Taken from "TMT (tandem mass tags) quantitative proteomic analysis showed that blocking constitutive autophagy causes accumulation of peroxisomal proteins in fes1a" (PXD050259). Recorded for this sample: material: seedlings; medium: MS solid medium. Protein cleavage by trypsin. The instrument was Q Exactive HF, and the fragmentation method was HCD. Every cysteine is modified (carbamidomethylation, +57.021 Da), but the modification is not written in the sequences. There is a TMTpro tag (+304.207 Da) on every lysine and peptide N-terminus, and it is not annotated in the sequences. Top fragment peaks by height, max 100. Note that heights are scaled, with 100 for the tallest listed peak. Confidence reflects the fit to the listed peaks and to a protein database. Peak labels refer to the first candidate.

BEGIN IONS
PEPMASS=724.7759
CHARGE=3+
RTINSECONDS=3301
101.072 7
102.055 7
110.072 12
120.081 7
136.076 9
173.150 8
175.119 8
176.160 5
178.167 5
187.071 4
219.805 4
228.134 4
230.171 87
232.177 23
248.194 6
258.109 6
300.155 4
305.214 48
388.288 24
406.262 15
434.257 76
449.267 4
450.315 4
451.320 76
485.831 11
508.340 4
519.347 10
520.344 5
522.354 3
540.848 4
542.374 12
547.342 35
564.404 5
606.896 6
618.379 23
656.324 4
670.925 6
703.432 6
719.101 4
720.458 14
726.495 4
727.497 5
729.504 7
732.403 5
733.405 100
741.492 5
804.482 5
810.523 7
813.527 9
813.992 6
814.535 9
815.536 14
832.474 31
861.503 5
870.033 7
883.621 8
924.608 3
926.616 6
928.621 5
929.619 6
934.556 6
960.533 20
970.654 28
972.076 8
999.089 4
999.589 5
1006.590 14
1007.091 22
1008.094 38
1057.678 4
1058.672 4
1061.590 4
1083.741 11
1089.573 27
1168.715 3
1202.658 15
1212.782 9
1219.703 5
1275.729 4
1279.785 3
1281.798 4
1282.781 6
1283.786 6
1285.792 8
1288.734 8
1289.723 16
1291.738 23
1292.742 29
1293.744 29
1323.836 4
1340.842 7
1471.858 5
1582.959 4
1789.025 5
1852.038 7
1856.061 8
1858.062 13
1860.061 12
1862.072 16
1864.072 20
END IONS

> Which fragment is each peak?
y1 +K at 451.320, y2 +K at 883.621, y3 +S at 970.654, y3++ at 485.831, y4 +I at 1083.741, y4++ at 542.374, y5 +E at 1212.782, y5++ at 606.896, y6 +Q at 1340.842, y6++ at 670.925, y7++ +V at 720.458, y10++ +IAD at 870.033, b1 +E at 434.257, b2 +I at 547.342, b3 +A at 618.379, b4 +D at 733.405, b5 +V at 832.474, b6 +Q at 960.533, b7 +E at 1089.573, b8 +I at 1202.658, b10++ +SK at 861.503, y9-H2O++ at 804.482, a1 at 406.262, a2 at 519.347, precursor-NH3+++ at 719.101, internal AD at 187.071, internal VQ at 228.134, internal QE at 258.109, internal IAD at 300.155, internal SK at 520.344, immonium Q at 101.072, immonium E at 102.055, tag ion at 305.214

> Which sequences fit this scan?
EIADVQEISKK, firm